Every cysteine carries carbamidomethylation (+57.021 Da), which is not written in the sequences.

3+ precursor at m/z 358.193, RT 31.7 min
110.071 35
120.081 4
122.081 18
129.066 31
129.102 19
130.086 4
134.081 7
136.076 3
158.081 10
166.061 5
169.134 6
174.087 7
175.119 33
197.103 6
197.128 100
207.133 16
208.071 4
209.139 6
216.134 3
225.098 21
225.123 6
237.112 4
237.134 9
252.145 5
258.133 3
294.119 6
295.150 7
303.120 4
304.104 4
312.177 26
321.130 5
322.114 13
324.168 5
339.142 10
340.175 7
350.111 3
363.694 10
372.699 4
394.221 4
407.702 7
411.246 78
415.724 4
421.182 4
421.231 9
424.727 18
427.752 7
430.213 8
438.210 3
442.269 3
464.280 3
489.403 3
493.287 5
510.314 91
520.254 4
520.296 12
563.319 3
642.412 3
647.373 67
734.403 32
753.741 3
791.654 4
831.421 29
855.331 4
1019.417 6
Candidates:
- [Gln->pyro-Glu]-QINSHVVHR - high, 99%
PTMs: cyclisation to pyroglutamate on the N-terminus | Formula: C46H73N17O13 | Share of listed intensity explained: 68% | Cleavages seen: 7 of 8 | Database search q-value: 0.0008 | Measured neutral mass: 1071.557 Da
Ion assignments:
ion	m/z
H immonium	110.071
y1	175.119
int(SH-CO)	197.103
a2	197.128
int(HV-CO)	209.139
int(SH)	225.098
b2	225.123
int(HV)	237.134
y2-NH3	295.150
y2	312.177
int(NSH-H2O)	321.130
int(SHV)	324.168
int(NSH)	339.142
y3-NH3	394.221
y3	411.246
y7-H2O^2	415.724
y7^2	424.727
int(NSHV)	438.210
y4-NH3	493.287
y4	510.314
y5	647.373
y6	734.403
y7-NH3	831.421

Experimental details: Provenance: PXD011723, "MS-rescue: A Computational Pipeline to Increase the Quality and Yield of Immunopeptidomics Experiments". Sample: Homo sapiens. Sample details: strain: Jurkat; material: cells; health: T-cell acute lymphoblastic leukemia; treatment: lysis with sodium deoxycholate; dose: 0.25% (w/v); extract: HLA class I immunoprecipitation (W6/32); fraction: pooled odd fractions. No protease was used to prepare these peptides. These spectra were measured on Orbitrap Fusion Lumos.